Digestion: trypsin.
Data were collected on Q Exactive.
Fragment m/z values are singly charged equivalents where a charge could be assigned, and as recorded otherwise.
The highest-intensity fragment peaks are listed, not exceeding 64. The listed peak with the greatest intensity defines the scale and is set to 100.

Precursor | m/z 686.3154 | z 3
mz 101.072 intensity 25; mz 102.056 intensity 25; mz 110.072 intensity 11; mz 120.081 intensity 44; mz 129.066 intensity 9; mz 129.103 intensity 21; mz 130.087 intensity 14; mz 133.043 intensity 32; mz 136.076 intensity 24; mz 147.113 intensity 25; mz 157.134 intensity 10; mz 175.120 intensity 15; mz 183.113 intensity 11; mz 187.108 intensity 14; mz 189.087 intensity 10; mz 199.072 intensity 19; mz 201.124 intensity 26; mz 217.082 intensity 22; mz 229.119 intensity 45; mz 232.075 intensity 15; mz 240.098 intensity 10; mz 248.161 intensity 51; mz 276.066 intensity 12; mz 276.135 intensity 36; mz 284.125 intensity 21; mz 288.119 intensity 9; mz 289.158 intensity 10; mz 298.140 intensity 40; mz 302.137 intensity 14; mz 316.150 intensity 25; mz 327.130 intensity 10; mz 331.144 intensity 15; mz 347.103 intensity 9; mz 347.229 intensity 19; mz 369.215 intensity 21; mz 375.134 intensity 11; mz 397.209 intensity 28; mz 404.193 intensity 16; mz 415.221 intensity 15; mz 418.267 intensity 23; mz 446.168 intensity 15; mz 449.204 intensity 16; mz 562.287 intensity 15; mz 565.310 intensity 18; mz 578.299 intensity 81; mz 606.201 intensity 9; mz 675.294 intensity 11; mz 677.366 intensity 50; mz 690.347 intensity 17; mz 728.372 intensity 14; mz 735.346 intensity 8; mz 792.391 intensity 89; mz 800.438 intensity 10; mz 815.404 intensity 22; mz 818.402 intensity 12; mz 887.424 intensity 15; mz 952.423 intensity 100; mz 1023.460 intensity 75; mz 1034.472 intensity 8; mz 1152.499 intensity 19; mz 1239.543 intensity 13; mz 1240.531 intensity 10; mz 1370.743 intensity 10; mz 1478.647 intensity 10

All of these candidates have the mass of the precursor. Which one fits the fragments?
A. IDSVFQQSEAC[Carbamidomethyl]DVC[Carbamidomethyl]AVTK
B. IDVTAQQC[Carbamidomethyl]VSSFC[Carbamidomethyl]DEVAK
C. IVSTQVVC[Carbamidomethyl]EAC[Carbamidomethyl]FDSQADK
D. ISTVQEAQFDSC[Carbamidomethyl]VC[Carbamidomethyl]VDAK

The peptide is IDSVFQQSEAC[Carbamidomethyl]DVC[Carbamidomethyl]AVTK (A). A count of matched b and y ions gives 18 for A, 2 for B, 1 for C and 2 for D.

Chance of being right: 99%
What each peak is: immonium Q = 101.07, immonium E = 102.06, immonium F = 120.08, y1-H2O = 129.10, y1-NH3 = 130.09, immonium C(cam) = 133.04, y1 = 147.11, internal SV = 187.11, internal SE-CO = 189.09, internal SE-H2O = 199.07, a2 = 201.12, internal SE = 217.08, b2 = 229.12, internal AC[Carbamidomethyl] = 232.08, y2 = 248.16, internal C[Carbamidomethyl]D = 276.07, internal FQ = 276.14, internal DSV-H2O = 284.13, internal SEA = 288.12, b3-H2O = 298.14, internal DSV = 302.14, b3 = 316.15, internal VC[Carbamidomethyl]A = 331.14, internal AC[Carbamidomethyl]D = 347.10, y3 = 347.23, internal C[Carbamidomethyl]DV = 375.13, b4-H2O = 397.21, internal FQQ = 404.19, b4 = 415.22, y4 = 418.27, internal AC[Carbamidomethyl]DV = 446.17, internal DSVF = 449.20, b5 = 562.29, y5 = 578.30, y12-H2O++ = 675.29, y6 = 677.37, b6 = 690.35, y7 = 792.39, b7 = 818.40, b8-H2O = 887.42, y8 = 952.42, y9 = 1023.46, b9 = 1034.47, y10 = 1152.50, y11 = 1239.54